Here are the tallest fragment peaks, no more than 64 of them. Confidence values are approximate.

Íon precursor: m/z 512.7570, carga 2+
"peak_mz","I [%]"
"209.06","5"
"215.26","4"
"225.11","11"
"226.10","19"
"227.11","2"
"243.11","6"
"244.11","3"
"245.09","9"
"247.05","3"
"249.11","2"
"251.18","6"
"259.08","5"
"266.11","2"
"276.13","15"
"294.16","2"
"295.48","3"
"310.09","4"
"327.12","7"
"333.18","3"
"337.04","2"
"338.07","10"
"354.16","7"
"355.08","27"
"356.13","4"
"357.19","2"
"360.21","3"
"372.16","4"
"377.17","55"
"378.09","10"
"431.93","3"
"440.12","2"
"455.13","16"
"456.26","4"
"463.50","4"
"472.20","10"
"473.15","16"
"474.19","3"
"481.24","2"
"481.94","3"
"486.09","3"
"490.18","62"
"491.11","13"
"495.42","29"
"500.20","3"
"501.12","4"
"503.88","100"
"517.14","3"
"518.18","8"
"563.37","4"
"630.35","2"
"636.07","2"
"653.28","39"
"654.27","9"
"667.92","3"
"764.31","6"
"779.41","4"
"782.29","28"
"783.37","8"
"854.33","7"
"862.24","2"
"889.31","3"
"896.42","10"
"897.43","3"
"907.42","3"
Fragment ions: b2-H2O 225.11, b2-NH3 226.10, b2 243.11, y2-NH3 259.08, y2 276.13, b3-H2O 354.16, b3-NH3 355.08, b3-NH3 isotope 356.13, y3-NH3 360.21, b3 372.16, y3 377.17, y3 isotope 378.09, y4-H2O 472.20, y4-NH3 473.15, y4-NH3 isotope 474.19, y4 490.18, y4 isotope 491.11, prec-H2O++ 503.88, b4-H2O 517.14, b4-NH3 518.18, y5 653.28, y5 isotope 654.27, y6-H2O 764.31, y6 782.29, y6 isotope 783.37, y7 896.42, y7 isotope 897.43
Proposed peptides:
1. QNEYLTTR - 0.99
PTMs: none
Elemental formula: C43H69N13O16
Theoretical neutral mass: 1023.4985 Da
Precursor mass error: +0.9 ppm
Matched intensity: 74%
Backbone bonds with an ion: 6 of 7
From protein: Rqc2 homolog RqcH (rqcH, O34693)
Protein's organism: Bacillus subtilis
Neutral mass: 1023.499 Da

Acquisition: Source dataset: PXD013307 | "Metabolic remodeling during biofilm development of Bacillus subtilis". This one is from Bacillus subtilis subsp. subtilis NCIB 3610 = ATCC 6051 = DSM 10. Recorded for this sample: strain: NCIB 3610; material: pellicle biofilm cells; time: 32 h. Digestion: trypsin. The fragments were produced by HCD. The fragment scans are low resolution (about ±0.5 m/z).